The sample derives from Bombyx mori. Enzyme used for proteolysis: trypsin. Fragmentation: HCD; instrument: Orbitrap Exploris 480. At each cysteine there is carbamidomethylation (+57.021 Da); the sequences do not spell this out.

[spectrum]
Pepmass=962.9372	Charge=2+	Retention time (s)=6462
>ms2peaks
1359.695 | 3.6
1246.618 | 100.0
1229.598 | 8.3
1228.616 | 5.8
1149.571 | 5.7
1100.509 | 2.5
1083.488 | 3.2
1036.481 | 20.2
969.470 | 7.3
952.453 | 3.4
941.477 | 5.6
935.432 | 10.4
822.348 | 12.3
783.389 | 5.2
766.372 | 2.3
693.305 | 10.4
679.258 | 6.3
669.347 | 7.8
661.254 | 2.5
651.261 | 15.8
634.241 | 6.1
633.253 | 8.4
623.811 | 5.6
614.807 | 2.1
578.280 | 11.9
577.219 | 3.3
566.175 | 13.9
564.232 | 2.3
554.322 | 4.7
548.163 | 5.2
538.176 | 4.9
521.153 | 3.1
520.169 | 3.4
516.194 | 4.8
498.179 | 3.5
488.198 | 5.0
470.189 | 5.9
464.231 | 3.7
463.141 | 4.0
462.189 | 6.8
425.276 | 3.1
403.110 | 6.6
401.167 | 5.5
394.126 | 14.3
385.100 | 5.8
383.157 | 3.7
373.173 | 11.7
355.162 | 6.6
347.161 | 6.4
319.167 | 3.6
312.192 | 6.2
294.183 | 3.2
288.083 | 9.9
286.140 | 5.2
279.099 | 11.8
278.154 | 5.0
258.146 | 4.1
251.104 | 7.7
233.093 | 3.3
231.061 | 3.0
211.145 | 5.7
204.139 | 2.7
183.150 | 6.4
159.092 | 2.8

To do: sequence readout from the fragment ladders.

The uncharged mass of the precursor at m/z 962.9372 (2+) is 1923.860 Da.

From a start of water plus a proton (19.018), the y ions read from the C-terminal end:
y2 278.154: +259.136 = perhaps K + M (order unknown)
y3 464.231: +186.077 = W
y4 578.280: +114.049 = N
y5 693.305: +115.025 = D
y6 822.348: +129.043 = E
y7 935.432: +113.084 = L/I
y8 1036.481: +101.049 = T
y9 1149.571: +113.090 = L/I
y10 1246.618: +97.047 = P
y11 1359.695: +113.077 = L/I
Interval from the last y ion to the full peptide (MH+): 565.17 = an open gap

b ladder as read from the N-terminus, with a proton (1.007) as the base:
b2 279.099: +278.092 = perhaps D + Y, or F + M, or M + M(+15.99) (order unknown)
b3 394.126: +115.027 = D
b5 566.175: +172.049 = perhaps D + G (order unknown)
b6 679.258: +113.083 = L/I

The steps fix {278.092}D{172.049}LPLTLEDNW{259.136}, where a mass stands for residues that they leave open. Any L could be I.

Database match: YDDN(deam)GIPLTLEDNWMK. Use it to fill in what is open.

YD weighs 278.090, for the gap of 278.092.
N(deam)G weighs 172.048, for the gap of 172.049.
MK weighs 259.135, for the gap of 259.136.
Whole peptide: calculated 1923.856 Da, measured 1923.860.

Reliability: probable
Ions assigned: 1246.618 [y10+], 1036.481 [y8+], 651.261 [a6+], 394.126 [b3+], 566.175 [b5+], 822.348 [y6+], 578.280 [y4+], 279.099 [b2+], 693.305 [y5+], 935.432 [y7+], 288.083 [int DN(deam)G], 1229.598 [y10-NH3+], 669.347 [int PLTLED], 251.104 [a2+], 403.110 [int DDN(deam)G], 183.150 [int IP-CO], 679.258 [b6+], 312.192 [int PLT], 1228.616 [y10-H2O+], 211.145 [int IP], 1149.571 [y9+], 623.811 [y10++], 401.167 [int DN(deam)GI], 548.163 [b5-H2O+], 286.140 [int N(deam)GI], 278.154 [y2+], 538.176 [a5+], 554.322 [int PLTLE], 464.231 [y3+], 1359.695 [y11+], 294.183 [int PLT-H2O], 425.276 [int IPLT], 231.061 [int DD], 159.092 [immonium W], 661.254 [b6-H2O+], 766.372 [y13++], 614.807 [y10-H2O++]